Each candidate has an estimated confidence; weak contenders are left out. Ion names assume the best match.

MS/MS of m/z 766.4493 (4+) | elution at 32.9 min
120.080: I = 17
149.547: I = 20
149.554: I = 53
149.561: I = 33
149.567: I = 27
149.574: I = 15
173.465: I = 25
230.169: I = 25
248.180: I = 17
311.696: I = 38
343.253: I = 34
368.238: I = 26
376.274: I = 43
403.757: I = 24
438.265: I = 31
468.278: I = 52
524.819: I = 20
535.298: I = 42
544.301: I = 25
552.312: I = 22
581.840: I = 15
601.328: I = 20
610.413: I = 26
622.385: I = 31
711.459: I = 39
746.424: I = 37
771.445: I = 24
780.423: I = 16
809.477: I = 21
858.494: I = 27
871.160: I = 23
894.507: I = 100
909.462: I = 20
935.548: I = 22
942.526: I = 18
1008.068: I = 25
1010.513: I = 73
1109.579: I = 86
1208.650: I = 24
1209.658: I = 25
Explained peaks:
| m/z | ion |
|---|---|
| 601.328 | y5 |
| 942.526 | y8 |
| 894.507 | y13(2+) |
| 1008.068 | y15(2+) |
| 438.265 | b2 |
| 622.385 | b4 |
| 311.696 | b4(2+) |
| 368.238 | b5(2+) |
| 403.757 | b6(2+) |
| 935.548 | b7 |
| 468.278 | b7(2+) |
| 524.819 | b8(2+) |
| 581.840 | b9(2+) |
| 230.169 | intact tag |
Call: (+229.16)-AHIALAELNLPYK(+229.16)EVIIDLDTPR
ID confidence: good, 90%
Chemical formula: C135[13C]8H234N32[15N]2O39
Precursor error: +3.2 ppm
Explained intensity: 35%
Bonds covered: 10 of 22
From protein: Glutathione S-transferase-like protein (CTHT_0011210, G0S0T9)
Residues: 22-44
Residues whose order the peaks leave open: A1-H2, I3-A4, P11-V15, I16-D18, L19-R23
Looks chimeric with: (+229.16)-LPGLTM(+15.99)QTVVTELDLTYR/3 at m/z 765.75, with y4 552.312, b4 610.413, b5 711.459, y6 780.423, b6 858.494, y7 909.462, y8 1010.513, y9 1109.579, y10 1208.650

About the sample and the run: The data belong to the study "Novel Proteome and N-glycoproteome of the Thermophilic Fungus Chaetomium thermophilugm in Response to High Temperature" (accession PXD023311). Species: Thermochaetoides thermophila. Experimental condition: strain: CGMCC 3.17990; material: mycelium; medium: CCM medium; time: 3 days growth; temperature: 30, 50 and 55 °C mixed in one TMT set; fraction: 12. Enzyme: trypsin. Fragment spectra were generated by HCD and measured on Q Exactive Plus.